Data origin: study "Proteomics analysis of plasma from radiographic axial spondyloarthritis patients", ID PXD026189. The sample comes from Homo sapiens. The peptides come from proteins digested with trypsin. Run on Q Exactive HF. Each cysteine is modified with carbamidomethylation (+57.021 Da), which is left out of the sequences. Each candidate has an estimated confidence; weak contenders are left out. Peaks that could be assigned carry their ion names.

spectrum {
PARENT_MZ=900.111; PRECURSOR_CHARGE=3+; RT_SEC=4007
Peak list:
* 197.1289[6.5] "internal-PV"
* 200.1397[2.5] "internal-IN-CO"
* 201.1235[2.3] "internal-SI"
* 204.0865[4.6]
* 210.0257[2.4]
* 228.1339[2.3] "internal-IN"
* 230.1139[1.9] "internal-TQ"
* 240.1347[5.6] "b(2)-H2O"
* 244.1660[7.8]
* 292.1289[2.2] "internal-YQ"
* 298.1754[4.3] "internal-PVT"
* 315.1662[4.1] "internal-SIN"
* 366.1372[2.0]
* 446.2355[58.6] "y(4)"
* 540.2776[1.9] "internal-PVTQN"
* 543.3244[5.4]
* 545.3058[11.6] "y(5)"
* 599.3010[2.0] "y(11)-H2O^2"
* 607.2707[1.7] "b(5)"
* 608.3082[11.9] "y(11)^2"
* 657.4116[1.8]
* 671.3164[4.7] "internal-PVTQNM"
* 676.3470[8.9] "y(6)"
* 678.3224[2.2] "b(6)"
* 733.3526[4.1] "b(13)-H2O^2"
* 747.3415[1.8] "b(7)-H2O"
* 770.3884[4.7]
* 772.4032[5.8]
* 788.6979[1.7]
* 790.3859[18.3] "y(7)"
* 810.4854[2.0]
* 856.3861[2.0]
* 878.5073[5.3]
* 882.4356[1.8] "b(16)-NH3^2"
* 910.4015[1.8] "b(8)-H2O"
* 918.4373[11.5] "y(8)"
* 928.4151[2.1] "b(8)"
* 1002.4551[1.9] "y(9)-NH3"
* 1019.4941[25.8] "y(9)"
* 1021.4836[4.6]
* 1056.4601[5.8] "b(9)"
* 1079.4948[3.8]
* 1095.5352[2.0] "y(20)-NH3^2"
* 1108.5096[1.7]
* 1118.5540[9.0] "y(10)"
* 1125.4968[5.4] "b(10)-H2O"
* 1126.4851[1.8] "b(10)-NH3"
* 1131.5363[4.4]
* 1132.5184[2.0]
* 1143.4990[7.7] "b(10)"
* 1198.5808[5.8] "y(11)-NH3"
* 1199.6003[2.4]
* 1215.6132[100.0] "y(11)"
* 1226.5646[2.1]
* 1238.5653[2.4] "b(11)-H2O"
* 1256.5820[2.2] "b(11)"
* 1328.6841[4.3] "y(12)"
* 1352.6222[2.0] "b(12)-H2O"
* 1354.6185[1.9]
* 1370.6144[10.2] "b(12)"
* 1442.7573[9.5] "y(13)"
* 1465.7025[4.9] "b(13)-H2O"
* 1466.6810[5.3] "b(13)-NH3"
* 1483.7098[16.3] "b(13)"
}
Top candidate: EKFSDASYQSINIPVTQNMVPSSR, 99%
Intensity explained: 85%; Bond coverage: 15 of 23; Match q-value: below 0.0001; Protein's organism: Homo sapiens; Neutral mass: 2697.311 Da; Order not fixed by the main ion series: E1-D5, S7-Y8, P21-R24